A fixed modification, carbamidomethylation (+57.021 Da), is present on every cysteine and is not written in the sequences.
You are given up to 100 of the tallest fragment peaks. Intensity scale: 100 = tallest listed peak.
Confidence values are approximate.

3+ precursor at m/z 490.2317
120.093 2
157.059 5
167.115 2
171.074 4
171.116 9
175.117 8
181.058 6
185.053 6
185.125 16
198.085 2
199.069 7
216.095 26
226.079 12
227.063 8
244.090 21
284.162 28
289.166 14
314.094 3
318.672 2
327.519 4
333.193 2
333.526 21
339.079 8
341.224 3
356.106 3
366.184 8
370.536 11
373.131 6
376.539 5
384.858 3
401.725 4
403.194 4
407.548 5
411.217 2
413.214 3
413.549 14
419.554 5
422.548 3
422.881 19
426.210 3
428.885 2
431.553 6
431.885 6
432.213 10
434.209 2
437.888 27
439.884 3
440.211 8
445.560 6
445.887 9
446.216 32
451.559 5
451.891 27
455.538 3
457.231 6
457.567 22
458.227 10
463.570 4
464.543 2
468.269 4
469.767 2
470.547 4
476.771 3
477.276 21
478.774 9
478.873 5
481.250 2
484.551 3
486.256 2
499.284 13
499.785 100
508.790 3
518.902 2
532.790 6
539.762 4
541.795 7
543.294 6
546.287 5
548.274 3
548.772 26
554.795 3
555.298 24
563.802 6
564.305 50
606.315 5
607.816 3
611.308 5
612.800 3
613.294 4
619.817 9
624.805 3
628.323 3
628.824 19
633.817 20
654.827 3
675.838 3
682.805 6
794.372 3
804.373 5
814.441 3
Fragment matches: 185.125 y1+ | 341.224 y2+ | 171.116 y2++ | 284.162 y4++ | 548.772 y8++ | 366.184 y8+++ | 613.294 y9++ | 244.090 b2+ | 373.131 b3+ | 167.115 y1-H2O+ | 318.672 y5-H3PO4++ | 401.725 y6-H3PO4++ | 499.785 y8-H3PO4++ | 539.762 y8-H2O++ | 564.305 y9-H3PO4++ | 628.824 y10-H3PO4++ | 226.079 b2-H2O+ | 227.063 b2-NH3+ | 356.106 b3-NH3+ | 804.373 b7-H3PO4+ | 216.095 a2+ | 457.567 precursor-H3PO4+++ | 484.551 precursor-NH3+++
ID: NEEPVR[Label:13C(6)15N(4)]S[Phospho]PERR[Label:13C(6)15N(4)] (99%)
Matched intensity: 42%
Backbone bonds with an ion: 5 of 10
Protein: SWI/SNF complex subunit SMARCC1 (SMARCC1, Q92922)
Precursor neutral mass: 1467.673 Da

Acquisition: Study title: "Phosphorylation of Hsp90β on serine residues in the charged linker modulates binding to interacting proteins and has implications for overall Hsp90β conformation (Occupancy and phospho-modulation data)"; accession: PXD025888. Organism(s): Homo sapiens. Data were collected on Orbitrap Fusion.